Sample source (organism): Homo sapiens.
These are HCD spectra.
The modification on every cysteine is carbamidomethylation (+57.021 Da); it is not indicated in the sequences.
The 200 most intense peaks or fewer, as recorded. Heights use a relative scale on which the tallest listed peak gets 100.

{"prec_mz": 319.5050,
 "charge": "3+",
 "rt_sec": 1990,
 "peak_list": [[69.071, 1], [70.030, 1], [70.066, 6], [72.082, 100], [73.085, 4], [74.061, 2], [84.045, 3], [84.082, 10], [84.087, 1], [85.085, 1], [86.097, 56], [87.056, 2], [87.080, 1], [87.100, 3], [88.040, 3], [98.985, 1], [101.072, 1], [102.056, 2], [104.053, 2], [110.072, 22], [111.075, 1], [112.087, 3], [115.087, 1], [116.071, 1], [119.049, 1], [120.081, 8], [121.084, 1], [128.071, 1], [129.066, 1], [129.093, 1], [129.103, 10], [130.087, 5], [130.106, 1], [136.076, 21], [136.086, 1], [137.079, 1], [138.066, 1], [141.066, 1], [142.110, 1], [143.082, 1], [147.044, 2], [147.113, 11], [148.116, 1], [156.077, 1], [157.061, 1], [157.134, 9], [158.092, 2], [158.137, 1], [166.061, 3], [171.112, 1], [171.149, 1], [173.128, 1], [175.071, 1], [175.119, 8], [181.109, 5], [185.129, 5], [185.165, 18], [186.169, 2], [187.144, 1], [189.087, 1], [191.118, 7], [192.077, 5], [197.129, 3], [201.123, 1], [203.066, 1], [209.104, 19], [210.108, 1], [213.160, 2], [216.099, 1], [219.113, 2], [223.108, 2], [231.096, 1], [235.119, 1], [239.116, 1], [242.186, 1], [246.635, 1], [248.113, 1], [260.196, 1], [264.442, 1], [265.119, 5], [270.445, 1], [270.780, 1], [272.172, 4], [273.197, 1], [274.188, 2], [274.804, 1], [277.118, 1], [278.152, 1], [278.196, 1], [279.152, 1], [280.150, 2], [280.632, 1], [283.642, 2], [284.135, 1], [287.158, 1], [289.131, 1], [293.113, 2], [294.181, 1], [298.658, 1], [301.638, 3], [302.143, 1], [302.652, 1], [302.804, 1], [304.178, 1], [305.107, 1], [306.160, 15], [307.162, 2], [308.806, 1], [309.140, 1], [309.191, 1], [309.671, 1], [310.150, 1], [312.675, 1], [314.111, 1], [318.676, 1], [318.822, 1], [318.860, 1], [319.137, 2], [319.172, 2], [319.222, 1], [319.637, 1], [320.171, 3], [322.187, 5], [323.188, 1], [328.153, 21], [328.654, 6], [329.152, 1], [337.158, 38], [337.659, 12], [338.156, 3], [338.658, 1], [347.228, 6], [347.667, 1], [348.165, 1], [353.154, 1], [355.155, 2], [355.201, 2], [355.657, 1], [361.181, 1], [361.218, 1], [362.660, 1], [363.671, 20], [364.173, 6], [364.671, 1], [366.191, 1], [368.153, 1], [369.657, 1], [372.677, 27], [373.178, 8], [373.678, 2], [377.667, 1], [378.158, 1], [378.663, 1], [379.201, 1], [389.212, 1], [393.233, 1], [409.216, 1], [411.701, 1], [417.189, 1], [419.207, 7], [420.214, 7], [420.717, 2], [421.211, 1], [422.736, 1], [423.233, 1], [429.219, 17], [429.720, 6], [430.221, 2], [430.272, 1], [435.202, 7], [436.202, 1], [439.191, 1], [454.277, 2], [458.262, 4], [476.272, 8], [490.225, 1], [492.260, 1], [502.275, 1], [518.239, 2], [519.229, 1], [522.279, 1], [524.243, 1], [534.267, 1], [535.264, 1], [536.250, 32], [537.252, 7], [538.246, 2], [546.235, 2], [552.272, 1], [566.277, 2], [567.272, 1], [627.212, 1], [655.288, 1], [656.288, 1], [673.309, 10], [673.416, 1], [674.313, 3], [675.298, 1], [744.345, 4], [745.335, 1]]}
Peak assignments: 72.08 imm(V), 73.09 imm(V) isotope, 74.06 imm(T), 86.10 imm(L/I), 87.10 imm(L/I) isotope, 104.05 imm(M), 110.07 imm(H), 111.08 imm(H) isotope, 112.09 imm(R-NH3), 157.13 internal-IA-CO, 158.09 y_1-NH3, 158.14 internal-IA-CO isotope, 175.12 y_1, 181.11 internal-AH-CO, 185.13 internal-IA, 185.17 a_2, 186.17 a_2 isotope, 209.10 internal-AH, 210.11 internal-AH isotope, 213.16 b_2, 231.10 internal-TQ(deam), 239.12 internal-HT, 289.13 y_2-NH3, 306.16 y_2, 307.16 y_2 isotope, 310.15 internal-AHT, 322.19 internal-IAH, 323.19 internal-IAH isotope, 328.15 y_5-H2O^2+, 328.65 y_5-H2O^2+ isotope, 337.16 y_5^2+, 337.66 y_5^2+ isotope, 363.67 y_6-H2O^2+, 364.17 y_6-H2O^2+ isotope, 364.67 y_6-H2O^2+ 2nd isotope, 372.68 y_6^2+, 373.18 y_6^2+ isotope, 373.68 y_6^2+ 2nd isotope, 417.19 y_3-H2O, 423.23 internal-IAHT, 429.22 y_7^2+, 429.72 y_7^2+ isotope, 430.22 y_7^2+ 2nd isotope, 435.20 y_3, 436.20 y_3 isotope, 439.19 internal-AHTQ(deam), 518.24 y_4-H2O, 536.25 y_4, 537.25 y_4 isotope, 673.31 y_5, 674.31 y_5 isotope, 744.35 y_6
Interpretation: VIAHTQ(deam)MR, 99%
PTMs: deamidation on Q6 | Molecular formula: C40H69N13O12S | Calculated mass: 955.4909 Da | Precursor mass error: +2.3 ppm | Matched intensity: 67% | From protein: Large ribosomal subunit protein uL3 (RPL3, P39023) | Residues: 162-169 | Species: Homo sapiens | Precursor neutral mass: 955.493 Da